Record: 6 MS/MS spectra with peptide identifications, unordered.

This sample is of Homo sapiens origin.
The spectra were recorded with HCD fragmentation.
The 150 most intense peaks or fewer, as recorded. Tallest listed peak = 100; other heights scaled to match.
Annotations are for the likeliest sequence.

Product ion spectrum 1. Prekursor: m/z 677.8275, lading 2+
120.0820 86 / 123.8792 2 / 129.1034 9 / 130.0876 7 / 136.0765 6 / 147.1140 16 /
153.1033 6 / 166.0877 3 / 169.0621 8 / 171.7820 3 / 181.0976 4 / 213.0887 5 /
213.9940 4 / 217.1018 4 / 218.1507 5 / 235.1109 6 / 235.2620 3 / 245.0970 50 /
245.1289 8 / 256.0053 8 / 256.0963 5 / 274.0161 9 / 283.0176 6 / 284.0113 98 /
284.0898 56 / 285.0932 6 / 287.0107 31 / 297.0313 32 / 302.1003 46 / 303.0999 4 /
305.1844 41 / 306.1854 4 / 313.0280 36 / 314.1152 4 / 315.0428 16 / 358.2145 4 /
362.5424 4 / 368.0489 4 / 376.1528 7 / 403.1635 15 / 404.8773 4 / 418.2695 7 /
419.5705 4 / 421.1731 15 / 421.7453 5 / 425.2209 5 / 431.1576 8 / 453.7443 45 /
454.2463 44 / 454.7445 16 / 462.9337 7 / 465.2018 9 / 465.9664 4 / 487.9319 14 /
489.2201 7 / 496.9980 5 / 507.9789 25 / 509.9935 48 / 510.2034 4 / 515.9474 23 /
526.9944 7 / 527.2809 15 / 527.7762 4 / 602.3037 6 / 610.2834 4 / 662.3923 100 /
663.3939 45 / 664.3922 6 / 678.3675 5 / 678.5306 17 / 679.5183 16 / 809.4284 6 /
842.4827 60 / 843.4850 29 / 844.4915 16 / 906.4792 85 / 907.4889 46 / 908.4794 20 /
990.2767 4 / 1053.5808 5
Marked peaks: 147.1140 y1 +K, 218.1507 y2 +A, 305.1844 y3 +S, 418.2695 y4 +I, 662.3923 y6 +PF, 809.4284 y7 +M[Oxidation], 906.4792 y8 +P, 453.7443 y8(2+), 527.2809 y9(2+) +F, 302.1003 b3 +EGD, 129.1034 y1-H2O, 130.0876 y1-NH3, 842.4827 y8-CH4SO, 421.7453 y8-CH4SO(2+), 169.0621 b2-H2O, 284.0898 b3-H2O, 431.1576 b4-H2O, 217.1018 PM[Oxidation]-CO internal, 245.0970 PM[Oxidation] internal, 245.1289 FP internal, 358.2145 PFI internal, 489.2201 FPM[Oxidation]P internal, 602.3037 PM[Oxidation]PFI internal, 120.0820 imm F, 285.0932 b3-H2O M+1, 306.1854 y3 M+1, 454.2463 y8(2+) M+1, 454.7445 y8(2+) M+2, 663.3939 y6 M+1, 664.3922 y6 M+2, 843.4850 y8-CH4SO M+1, 844.4915 y8-CH4SO M+2, 907.4889 y8 M+1
Candidate: EGDFPM[Oxidation]PFISAK (0.99)
Formula: C62H91N13O19S
Cleavages seen: 8 of 11
Source protein: Immunoglobulin alpha Fc receptor (FCAR, P24071)
Precursor neutral mass: 1353.640 Da

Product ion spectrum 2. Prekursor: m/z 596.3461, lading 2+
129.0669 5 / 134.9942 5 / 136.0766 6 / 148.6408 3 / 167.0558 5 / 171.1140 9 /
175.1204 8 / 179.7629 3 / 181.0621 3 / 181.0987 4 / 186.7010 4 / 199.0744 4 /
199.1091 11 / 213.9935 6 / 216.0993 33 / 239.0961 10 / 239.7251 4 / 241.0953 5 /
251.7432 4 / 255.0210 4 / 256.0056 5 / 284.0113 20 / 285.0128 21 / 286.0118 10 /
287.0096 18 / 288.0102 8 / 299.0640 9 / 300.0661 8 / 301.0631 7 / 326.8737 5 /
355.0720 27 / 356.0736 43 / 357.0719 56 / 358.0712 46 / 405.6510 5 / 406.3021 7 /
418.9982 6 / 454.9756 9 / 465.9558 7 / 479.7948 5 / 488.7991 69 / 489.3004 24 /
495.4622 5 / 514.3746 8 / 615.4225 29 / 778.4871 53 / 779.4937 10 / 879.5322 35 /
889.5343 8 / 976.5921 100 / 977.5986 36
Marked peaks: 175.1204 y1 +R, 514.3746 y4 +LII, 615.4225 y5 +T, 778.4871 y6 +Y, 879.5322 y7 +T, 976.5921 y8 +P, 488.7991 y8(2+), 216.0993 b2 +TN, 479.7948 y8-H2O(2+), 199.0744 b2-NH3, 171.1140 PT-CO internal, 181.0987 PT-H2O internal, 199.1091 PT internal, 136.0766 imm Y, 489.3004 y8(2+) M+1, 779.4937 y6 M+1, 977.5986 y8 M+1
Candidate: TNPTYTLIIR (0.99)
Formula: C54H90N14O16
Cleavages seen: 6 of 9
Source protein: Protein APCDD1 (APCDD1, Q8J025)
Precursor neutral mass: 1190.678 Da

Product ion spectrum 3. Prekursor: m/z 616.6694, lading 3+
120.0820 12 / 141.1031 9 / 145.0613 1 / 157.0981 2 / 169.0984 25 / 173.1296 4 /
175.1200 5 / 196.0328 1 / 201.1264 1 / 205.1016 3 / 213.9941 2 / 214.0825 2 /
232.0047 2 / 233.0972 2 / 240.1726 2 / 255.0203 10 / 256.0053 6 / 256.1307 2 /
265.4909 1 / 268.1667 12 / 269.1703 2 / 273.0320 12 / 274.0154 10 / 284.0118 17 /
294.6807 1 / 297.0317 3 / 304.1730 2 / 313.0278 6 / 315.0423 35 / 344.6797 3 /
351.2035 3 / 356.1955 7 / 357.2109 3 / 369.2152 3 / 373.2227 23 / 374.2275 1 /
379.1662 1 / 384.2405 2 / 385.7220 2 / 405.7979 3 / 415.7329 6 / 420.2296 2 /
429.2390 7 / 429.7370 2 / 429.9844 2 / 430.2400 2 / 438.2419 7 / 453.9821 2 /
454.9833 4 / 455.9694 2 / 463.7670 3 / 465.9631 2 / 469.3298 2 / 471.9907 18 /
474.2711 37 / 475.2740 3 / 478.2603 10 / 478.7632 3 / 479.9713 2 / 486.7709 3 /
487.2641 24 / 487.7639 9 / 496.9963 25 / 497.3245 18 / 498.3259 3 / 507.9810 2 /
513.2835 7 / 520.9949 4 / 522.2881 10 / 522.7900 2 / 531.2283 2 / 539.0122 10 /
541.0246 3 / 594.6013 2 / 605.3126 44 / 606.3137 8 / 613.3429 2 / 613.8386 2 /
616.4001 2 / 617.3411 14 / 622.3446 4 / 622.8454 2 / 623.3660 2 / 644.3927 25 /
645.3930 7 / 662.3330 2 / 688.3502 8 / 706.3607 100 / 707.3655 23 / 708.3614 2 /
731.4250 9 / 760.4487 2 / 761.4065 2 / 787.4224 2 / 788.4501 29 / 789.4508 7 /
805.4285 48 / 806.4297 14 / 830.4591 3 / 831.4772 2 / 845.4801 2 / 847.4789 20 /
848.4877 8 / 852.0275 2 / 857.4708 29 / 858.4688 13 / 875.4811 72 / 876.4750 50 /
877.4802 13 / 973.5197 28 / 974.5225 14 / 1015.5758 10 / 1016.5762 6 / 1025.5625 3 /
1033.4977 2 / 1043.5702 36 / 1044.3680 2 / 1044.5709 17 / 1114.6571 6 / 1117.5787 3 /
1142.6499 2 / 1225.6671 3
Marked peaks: 175.1200 y1 +R, 373.2227 y3 +PT, 474.2711 y4 +T, 605.3126 y5 +M, 706.3607 y6 +T, 805.4285 y7 +V, 973.5197 y9 +PA, 487.2641 y9(2+), 1117.5787 y11 +GS, 384.2405 b3 +RNL, 497.3245 b4 +L, 644.3927 b5 +F, 731.4250 b6 +S, 788.4501 b7 +G, 875.4811 b8 +S, 438.2419 b8(2+), 486.7709 b9(2+) +P, 1043.5702 b10 +A, 522.2881 b10(2+), 1142.6499 b11 +V, 622.3446 b12(2+) +T, 356.1955 y3-NH3, 688.3502 y6-H2O, 344.6797 y6-H2O(2+), 787.4224 y7-H2O, 357.2109 b6-H2O(2+), 385.7220 b7-H2O(2+), 857.4708 b8-H2O, 429.2390 b8-H2O(2+), 478.2603 b9-NH3(2+), 1025.5625 b10-H2O, 513.2835 b10-H2O(2+), 1225.6671 b12-H2O, 613.3429 b12-H2O(2+), 469.3298 a4, 616.4001 a5, 760.4487 a7, 1015.5758 a10, 141.1031 PA-CO internal, 145.0613 SG internal, 169.0984 PA internal, 173.1296 VT-CO internal, 201.1264 VT internal, 205.1016 TM-CO internal, 233.0972 TM internal, 256.1307 SPA internal, 268.1667 PAV internal, 369.2152 PAVT internal, 379.1662 FSGS internal, 120.0820 imm F, 269.1703 PAV internal M+1, 374.2275 y3 M+1, 429.7370 b8-H2O(2+) M+1, 475.2740 y4 M+1, 478.7632 b9-NH3(2+) M+1, 487.7639 y9(2+) M+1, 498.3259 b4 M+1, 522.7900 b10(2+) M+1, 606.3137 y5 M+1, 622.8454 b12(2+) M+1, 645.3930 b5 M+1, 707.3655 y6 M+1, 789.4508 b7 M+1, 806.4297 y7 M+1, 858.4688 b8-H2O M+1, 974.5225 y9 M+1, 1016.5762 a10 M+1, 1044.5709 b10 M+1
Candidate: RNLLFSGSPAVTMTPTR (0.99)
Formula: C80H134N24O24S
Cleavages seen: 13 of 16
Source protein: Rho GTPase-activating protein 19 (ARHGAP19, Q14CB8)
Precursor neutral mass: 1846.986 Da

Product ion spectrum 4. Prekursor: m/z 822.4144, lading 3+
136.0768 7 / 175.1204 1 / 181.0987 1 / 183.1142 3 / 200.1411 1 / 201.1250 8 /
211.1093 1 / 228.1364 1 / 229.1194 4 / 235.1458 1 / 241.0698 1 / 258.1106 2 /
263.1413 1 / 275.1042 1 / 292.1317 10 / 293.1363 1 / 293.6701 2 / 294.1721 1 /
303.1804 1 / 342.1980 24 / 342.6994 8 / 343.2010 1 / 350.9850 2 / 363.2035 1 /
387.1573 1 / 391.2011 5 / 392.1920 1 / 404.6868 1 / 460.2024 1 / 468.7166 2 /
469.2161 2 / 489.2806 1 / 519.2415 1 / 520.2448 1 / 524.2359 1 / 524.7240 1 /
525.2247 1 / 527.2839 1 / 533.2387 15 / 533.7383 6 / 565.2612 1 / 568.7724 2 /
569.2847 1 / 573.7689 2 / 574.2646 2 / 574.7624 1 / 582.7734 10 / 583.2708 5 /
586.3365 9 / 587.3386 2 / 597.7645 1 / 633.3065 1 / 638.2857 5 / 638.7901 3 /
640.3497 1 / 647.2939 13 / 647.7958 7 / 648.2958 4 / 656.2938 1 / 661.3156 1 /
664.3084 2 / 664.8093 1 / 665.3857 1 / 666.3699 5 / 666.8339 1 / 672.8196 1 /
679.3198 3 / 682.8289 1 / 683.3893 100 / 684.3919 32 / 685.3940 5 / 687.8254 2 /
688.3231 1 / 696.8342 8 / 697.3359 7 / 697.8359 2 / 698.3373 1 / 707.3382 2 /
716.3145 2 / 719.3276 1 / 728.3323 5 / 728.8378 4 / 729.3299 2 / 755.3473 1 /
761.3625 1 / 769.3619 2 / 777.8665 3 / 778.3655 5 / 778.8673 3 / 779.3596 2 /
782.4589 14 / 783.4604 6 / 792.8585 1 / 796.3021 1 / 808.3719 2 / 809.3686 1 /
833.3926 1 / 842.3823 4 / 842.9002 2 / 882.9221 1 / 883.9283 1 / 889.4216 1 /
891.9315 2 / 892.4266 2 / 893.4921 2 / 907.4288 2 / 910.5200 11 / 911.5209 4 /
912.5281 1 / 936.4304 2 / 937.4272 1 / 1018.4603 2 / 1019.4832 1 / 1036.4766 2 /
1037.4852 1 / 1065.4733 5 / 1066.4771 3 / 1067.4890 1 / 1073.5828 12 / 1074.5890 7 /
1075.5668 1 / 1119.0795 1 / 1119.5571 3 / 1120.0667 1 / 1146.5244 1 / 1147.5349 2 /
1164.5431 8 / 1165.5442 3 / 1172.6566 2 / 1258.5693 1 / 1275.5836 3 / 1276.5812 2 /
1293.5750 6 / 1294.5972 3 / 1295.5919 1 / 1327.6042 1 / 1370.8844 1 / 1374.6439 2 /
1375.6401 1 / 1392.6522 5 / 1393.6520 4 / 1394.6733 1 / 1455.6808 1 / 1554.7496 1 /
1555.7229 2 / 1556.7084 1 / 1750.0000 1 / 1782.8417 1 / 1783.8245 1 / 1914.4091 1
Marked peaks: 175.1204 y1 +R, 303.1804 y2 +Q, 489.2806 y4 +SV, 586.3365 y5 +P, 293.6701 y5(2+), 683.3893 y6 +P, 342.1980 y6(2+), 782.4589 y7 +V, 910.5200 y8 +Q, 1073.5828 y9 +Y, 1172.6566 y10 +V, 229.1194 b2 +Q[Deamidated]V, 907.4288 b9, 1036.4766 b10 +E, 1164.5431 b11 +Q, 582.7734 b11(2+), 1293.5750 b12 +E, 647.2939 b12(2+), 1392.6522 b13 +V, 696.8342 b13(2+), 1555.7229 b14 +Y, 778.3655 b14(2+), 842.3823 b15(2+) +Q, 1782.8417 b16 +V, 891.9315 b16(2+), 665.3857 y6-H2O, 666.3699 y6-NH3, 893.4921 y8-NH3, 211.1093 b2-H2O, 761.3625 b8-H2O, 889.4216 b9-H2O, 1018.4603 b10-H2O, 1146.5244 b11-H2O, 573.7689 b11-H2O(2+), 574.2646 b11-NH3(2+), 1275.5836 b12-H2O, 638.2857 b12-H2O(2+), 1374.6439 b13-H2O, 687.8254 b13-H2O(2+), 769.3619 b14-H2O(2+), 833.3926 b15-H2O(2+), 882.9221 b16-H2O(2+), 201.1250 a2, 200.1411 QV-CO internal, 228.1364 QV internal, 235.1458 VY-CO internal, 258.1106 QE internal, 263.1413 VY internal, 292.1317 YQ internal, 387.1573 EQE internal, 391.2011 VYQ internal, 520.2448 QEVY internal, 136.0768 imm Y, 293.1363 YQ internal M+1, 294.1721 y5(2+) M+1, 342.6994 y6(2+) M+1, 343.2010 y6(2+) M+2, 574.7624 b11-NH3(2+) M+1, 583.2708 b11(2+) M+1, 587.3386 y5 M+1, 638.7901 b12-H2O(2+) M+1, 647.7958 b12(2+) M+1, 648.2958 b12(2+) M+2, 684.3919 y6 M+1, 685.3940 y6 M+2, 688.3231 b13-H2O(2+) M+1, 697.3359 b13(2+) M+1, 697.8359 b13(2+) M+2, 698.3373 b13(2+) M+3, 778.8673 b14(2+) M+1, 783.4604 y7 M+1, 892.4266 b16(2+) M+1, 911.5209 y8 M+1, 912.5281 y8 M+2, 1037.4852 b10 M+1, 1074.5890 y9 M+1, 1165.5442 b11 M+1, 1276.5812 b12-H2O M+1, 1375.6401 b13-H2O M+1, 1393.6520 b13 M+1
Candidate: Q[Deamidated]VPTGHGTQEQEVYQVPPSVQR (0.95)
Formula: C106H165N31O37
Cleavages seen: 13 of 21
Source protein: Enhancer of filamentation 1 (NEDD9, Q14511)
Precursor neutral mass: 2464.221 Da

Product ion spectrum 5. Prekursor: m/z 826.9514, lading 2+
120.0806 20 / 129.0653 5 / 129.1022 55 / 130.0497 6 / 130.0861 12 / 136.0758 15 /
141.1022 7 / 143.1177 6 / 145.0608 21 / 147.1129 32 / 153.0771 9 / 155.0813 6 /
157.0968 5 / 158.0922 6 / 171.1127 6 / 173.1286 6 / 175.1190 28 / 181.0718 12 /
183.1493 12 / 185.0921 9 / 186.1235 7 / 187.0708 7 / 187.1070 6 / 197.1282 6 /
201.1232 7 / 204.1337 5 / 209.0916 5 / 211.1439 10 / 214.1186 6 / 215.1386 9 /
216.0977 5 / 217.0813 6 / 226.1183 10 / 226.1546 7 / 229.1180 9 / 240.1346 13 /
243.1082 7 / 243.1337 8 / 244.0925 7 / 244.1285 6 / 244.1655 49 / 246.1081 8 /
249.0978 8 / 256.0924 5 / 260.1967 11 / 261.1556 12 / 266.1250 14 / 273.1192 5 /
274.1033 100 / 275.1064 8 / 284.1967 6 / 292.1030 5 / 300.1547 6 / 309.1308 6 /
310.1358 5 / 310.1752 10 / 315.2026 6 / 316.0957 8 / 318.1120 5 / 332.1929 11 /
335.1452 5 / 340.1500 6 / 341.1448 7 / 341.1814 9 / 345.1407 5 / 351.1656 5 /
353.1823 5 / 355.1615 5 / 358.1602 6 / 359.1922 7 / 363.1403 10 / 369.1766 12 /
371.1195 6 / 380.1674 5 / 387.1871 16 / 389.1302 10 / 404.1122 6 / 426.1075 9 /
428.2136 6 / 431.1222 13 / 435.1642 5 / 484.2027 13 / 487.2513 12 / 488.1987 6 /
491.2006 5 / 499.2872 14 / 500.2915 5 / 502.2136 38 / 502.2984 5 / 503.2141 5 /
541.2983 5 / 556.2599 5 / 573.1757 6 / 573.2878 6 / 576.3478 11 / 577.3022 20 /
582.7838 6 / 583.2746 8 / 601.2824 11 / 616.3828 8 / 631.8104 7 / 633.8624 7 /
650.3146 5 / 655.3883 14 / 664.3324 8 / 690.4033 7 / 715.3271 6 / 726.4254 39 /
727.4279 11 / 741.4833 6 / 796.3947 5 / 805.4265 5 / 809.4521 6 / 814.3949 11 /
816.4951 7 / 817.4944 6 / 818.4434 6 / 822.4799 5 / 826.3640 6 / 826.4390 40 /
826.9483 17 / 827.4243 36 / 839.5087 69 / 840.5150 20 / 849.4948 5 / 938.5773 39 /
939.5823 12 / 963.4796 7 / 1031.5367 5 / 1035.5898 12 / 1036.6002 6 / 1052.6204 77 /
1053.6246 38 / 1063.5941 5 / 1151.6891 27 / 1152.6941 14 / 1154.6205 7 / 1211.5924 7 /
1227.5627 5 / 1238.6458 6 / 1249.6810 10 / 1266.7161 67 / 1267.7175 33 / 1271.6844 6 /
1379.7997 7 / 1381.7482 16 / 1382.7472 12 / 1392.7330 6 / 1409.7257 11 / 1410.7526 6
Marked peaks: 147.1129 y1 +K, 244.1655 y2 +P, 315.2026 y3 +A, 499.2872 y5 +PS, 655.3883 y6 +R, 726.4254 y7 +A, 839.5087 y8 +I, 938.5773 y9 +V, 1052.6204 y10 +N, 1151.6891 y11 +V, 576.3478 y11(2+), 1266.7161 y12 +D, 633.8624 y12(2+), 1379.7997 y13 +I, 690.4033 y13(2+), 145.0608 b2 +SG, 274.1033 b3 +E, 387.1871 b4 +I, 502.2136 b5 +D, 601.2824 b6 +V, 715.3271 b7 +N, 814.3949 b8 +V, 1154.6205 b11 +IAR, 1409.7257 b14 +PSA, 129.1022 y1-H2O, 130.0861 y1-NH3, 226.1546 y2-H2O, 822.4799 y8-NH3, 1035.5898 y10-NH3, 1249.6810 y12-NH3, 256.0924 b3-H2O, 369.1766 b4-H2O, 484.2027 b5-H2O, 583.2746 b6-H2O, 246.1081 a3, 359.1922 a4, 573.2878 a6, 1381.7482 a14, 818.4434 p-NH3(2+), 826.9483 p(2+), 157.0968 PS-CO internal, 185.0921 PS internal, 186.1235 VN-CO internal, 187.0708 GE internal, 201.1232 ID-CO internal, 214.1186 VN internal, 215.1386 EI-CO internal, 229.1180 ID internal, 243.1337 EI internal, 284.1967 VIA internal, 300.1547 GEI internal, 340.1500 EID-H2O internal, 353.1823 PSAP internal, 358.1602 EID internal, 428.2136 DVNV internal, 275.1064 b3 M+1, 500.2915 y5 M+1, 503.2141 b5 M+1, 727.4279 y7 M+1, 840.5150 y8 M+1, 939.5823 y9 M+1, 1036.6002 y10-NH3 M+1, 1053.6246 y10 M+1, 1152.6941 y11 M+1, 1267.7175 y12 M+1, 1382.7472 a14 M+1
Candidate: SGEIDVNVIARPSAPK (0.99)
Formula: C71H121N21O24
Cleavages seen: 13 of 15
Source protein: Titin (TTN, Q8WZ42)
Precursor neutral mass: 1651.888 Da

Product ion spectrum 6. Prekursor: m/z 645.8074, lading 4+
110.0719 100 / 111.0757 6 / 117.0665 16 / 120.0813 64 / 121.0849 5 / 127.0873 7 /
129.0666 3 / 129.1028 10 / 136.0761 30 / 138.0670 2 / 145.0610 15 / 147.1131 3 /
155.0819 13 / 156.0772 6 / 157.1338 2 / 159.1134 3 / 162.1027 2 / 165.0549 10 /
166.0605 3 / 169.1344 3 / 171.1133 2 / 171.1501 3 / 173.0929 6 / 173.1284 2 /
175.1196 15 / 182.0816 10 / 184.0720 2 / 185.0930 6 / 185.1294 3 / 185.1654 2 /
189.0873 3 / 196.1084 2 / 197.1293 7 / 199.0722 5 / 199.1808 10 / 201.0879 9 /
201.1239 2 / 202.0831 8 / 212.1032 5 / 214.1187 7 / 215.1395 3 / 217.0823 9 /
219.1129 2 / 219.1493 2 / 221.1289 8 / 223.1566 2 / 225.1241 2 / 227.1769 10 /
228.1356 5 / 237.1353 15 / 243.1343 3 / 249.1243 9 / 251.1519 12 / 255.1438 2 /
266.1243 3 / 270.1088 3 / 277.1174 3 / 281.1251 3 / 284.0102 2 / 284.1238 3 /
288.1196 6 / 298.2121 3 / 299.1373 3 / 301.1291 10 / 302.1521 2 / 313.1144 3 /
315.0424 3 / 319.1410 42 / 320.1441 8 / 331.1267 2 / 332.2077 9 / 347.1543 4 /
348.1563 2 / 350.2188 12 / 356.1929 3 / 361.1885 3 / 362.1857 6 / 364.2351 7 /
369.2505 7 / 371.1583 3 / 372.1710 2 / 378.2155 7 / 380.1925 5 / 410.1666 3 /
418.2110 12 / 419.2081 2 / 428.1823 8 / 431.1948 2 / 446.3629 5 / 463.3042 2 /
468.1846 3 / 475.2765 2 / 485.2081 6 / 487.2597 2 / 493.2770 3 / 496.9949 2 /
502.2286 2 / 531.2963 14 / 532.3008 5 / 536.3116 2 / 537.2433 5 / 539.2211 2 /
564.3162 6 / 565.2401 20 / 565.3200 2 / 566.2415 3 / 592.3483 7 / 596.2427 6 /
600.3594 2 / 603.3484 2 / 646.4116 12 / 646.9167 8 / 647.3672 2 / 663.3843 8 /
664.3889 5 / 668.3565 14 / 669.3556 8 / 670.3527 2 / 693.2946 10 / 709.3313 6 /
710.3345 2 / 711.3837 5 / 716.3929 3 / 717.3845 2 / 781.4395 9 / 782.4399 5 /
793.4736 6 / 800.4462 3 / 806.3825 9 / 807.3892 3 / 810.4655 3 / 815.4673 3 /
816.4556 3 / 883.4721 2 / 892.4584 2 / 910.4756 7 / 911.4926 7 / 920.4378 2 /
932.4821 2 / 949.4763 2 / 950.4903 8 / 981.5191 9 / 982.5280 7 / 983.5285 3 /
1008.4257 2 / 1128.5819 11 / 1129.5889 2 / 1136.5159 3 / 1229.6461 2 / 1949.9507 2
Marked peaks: 182.0816 y1 +Y, 319.1410 y2 +H, 418.2110 y3 +V, 531.2963 y4 +I, 668.3565 y5 +H, 781.4395 y6 +L, 910.4756 y7 +E, 981.5191 y8 +A, 1128.5819 y9 +F, 1229.6461 y10 +T, 145.0610 b2 +GS, 299.1373 b4 +PG, 301.1291 y2-H2O, 892.4584 y7-H2O, 281.1251 b4-H2O, 410.1666 b9-H2O(2+), 117.0665 a2, 214.1187 a3, 127.0873 PG-CO internal, 155.0819 PG internal, 173.0929 AT internal, 184.0720 NS-H2O internal, 185.0930 SP internal, 189.0873 SE-CO internal, 199.0722 SE-H2O internal, 201.0879 EA internal, 202.0831 NS internal, 212.1032 PGG internal, 215.1395 EL-CO internal, 217.0823 SE internal, 219.1129 FA internal, 221.1289 TF-CO internal, 223.1566 LH-CO internal, 225.1241 EL-H2O internal, 228.1356 IN internal, 237.1353 VH internal, 243.1343 EL internal, 249.1243 TF internal, 251.1519 LH internal, 266.1243 HQ internal, 270.1088 SEA-H2O internal, 288.1196 SEA internal, 313.1144 NSE-H2O internal, 331.1267 NSE internal, 348.1563 FAE internal, 350.2188 HIV internal, 356.1929 QIN internal, 362.1857 ELH-H2O internal, 364.2351 LHI internal, 380.1925 ELH internal, 428.1823 PGGSE internal, 463.3042 LHIV internal, 493.2770 ELHI internal, 565.2401 PGGSEH internal, 110.0719 imm H, 120.0813 imm F, 136.0761 imm Y, 111.0757 imm H M+1, 121.0849 imm F M+1, 320.1441 y2 M+1, 532.3008 y4 M+1, 566.2415 PGGSEH internal M+1, 669.3556 y5 M+1, 670.3527 y5 M+2, 782.4399 y6 M+1, 982.5280 y8 M+1, 983.5285 y8 M+2, 1129.5889 y9 M+1
Candidate: GSPGGSEHQINSEATFAELHIVHY (0.99)
Formula: C113H166N32O38
Cleavages seen: 12 of 23
Source protein: Carbonic anhydrase 14 (CA14, Q9ULX7)
Precursor neutral mass: 2579.200 Da